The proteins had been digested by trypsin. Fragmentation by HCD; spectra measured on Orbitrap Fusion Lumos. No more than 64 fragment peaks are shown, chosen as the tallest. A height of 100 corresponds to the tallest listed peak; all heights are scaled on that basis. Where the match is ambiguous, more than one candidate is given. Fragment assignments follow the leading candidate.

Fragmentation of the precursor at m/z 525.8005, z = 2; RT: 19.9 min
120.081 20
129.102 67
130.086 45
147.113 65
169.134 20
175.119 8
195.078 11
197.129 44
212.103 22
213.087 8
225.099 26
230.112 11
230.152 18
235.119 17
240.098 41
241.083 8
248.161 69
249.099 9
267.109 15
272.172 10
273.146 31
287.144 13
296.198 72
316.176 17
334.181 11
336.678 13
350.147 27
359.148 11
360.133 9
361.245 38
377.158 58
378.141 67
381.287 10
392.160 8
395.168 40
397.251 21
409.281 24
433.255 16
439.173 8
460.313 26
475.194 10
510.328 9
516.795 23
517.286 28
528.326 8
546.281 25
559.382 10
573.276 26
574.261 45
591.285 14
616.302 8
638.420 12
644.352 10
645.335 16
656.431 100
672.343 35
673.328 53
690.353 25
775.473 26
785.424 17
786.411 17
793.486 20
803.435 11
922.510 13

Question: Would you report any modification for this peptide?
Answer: No, nothing to report.

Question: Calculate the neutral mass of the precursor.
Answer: Evaluating 2 × (m/z − 1.00728) gives 1049.586 Da.

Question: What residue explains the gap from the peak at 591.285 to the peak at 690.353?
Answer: Gap: 99.068 | Match: valine (V) | Residue mass: 99.068

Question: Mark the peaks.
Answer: y6 at 656.431 | internal-PVV at 296.198 | y2 at 248.161 | b3-NH3 at 378.141 | y1-H2O at 129.102 | y1 at 147.113 | b3-H2O at 377.158 | b6-NH3 at 673.328 | b5-NH3 at 574.261 | y1-NH3 at 130.086 | internal-PV at 197.129 | b2-H2O at 240.098 | b3 at 395.168 | y3 at 361.245 | b6-H2O at 672.343 | parent-NH3++ at 517.286 | y4 at 460.313 | b5-H2O at 573.276 | b6 at 690.353 | internal-PVVL at 409.281 | parent-H2O++ at 516.795 | y7++ at 397.251 | y7 at 793.486 | internal-PV-CO at 169.134 | y2-H2O at 230.152 | b7-H2O at 785.424 | internal-HP at 235.119 | b7-NH3 at 786.411 | internal-HPVV at 433.255 | internal-EH at 267.109 | b5 at 591.285 | b6-H2O++ at 336.678 | b5-H2O++ at 287.144 | y6-H2O at 638.420 | a2 at 230.112 | b7 at 803.435 | b4-NH3 at 475.194 | y5 at 559.382 | internal-PVVLT at 510.328 | internal-EH-H2O at 249.099 | b2-NH3 at 241.083

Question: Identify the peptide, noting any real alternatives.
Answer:
  QEHPVVLTK, probability 0.99

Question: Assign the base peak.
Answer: That's y6 at m/z 656.431, in other words the last 6 residues (PVVLTK), charge 1+.

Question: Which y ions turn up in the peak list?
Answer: y1, y2, y3, y4, y5, y6 and y7.

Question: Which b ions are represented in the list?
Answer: b3, b5, b6 and b7.

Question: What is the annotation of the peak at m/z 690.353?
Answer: Ion b6 is the peak at m/z 690.353: the first 6 residues (QEHPVV), charge 1+.